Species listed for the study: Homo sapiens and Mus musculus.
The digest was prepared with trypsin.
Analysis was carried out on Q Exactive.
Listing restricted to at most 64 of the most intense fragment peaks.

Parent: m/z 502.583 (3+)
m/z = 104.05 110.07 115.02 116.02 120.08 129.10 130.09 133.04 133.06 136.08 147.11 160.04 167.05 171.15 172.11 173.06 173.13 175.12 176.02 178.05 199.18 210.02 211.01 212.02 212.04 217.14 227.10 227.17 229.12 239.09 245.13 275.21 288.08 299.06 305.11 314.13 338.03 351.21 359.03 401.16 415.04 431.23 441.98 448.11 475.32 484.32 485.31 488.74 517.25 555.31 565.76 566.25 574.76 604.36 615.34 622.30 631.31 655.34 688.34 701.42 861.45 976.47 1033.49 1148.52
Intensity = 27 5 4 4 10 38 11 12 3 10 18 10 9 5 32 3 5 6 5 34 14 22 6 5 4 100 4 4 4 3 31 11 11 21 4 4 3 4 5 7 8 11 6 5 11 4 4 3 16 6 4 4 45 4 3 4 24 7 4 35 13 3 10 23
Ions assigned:
- a(2), 217.14
- y(10)++, 574.76
- y(1)-H2O, 129.10
- y(6), 701.42
- b(2), 245.13
- Imm-M, 104.05
- y(11)++, 631.31
- y(10), 1148.52
- y(1), 147.11
- y(9)++, 517.25
- int. LL-CO, 199.18
- y(7), 861.45
- Imm-C(cam), 133.04
- y(1)-NH3, 130.09
- int. N[Deamidated]GD, 288.08
- y(2), 275.21
- y(7)++, 431.23
- y(4), 475.32
- y(9), 1033.49
- int. LN[Deamidated]GD, 401.16
- int. PESLK, 555.31
- int. N[Deamidated]GDC[Carbamidomethyl], 448.11
- y(11)-H2O++, 622.30
- int. LL, 227.17
- y(10)-H2O++, 565.76
- y(6)++, 351.21
- int. PE, 227.10
- y(10)-NH3++, 566.25
- int. LN[Deamidated], 229.12
- y(5), 604.36
- int. PES, 314.13
- y(8)++, 488.74
- y(8), 976.47
- int. N[Deamidated]G, 173.06
Suggested sequence: MLLN[Deamidated]GDC[Carbamidomethyl]PESLKK, very strong
Mods: deamidation on N4 and carbamidomethylation on C7 | Calculated mass: 1504.7266 Da | Share of listed intensity explained: 68% | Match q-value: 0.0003 | Protein match: Clustered mitochondria protein homolog (CLUH, O75153) | Location: 1-13 | Measured neutral mass: 1504.727 Da | Stretches of unproven order: M1-L2, S10-L11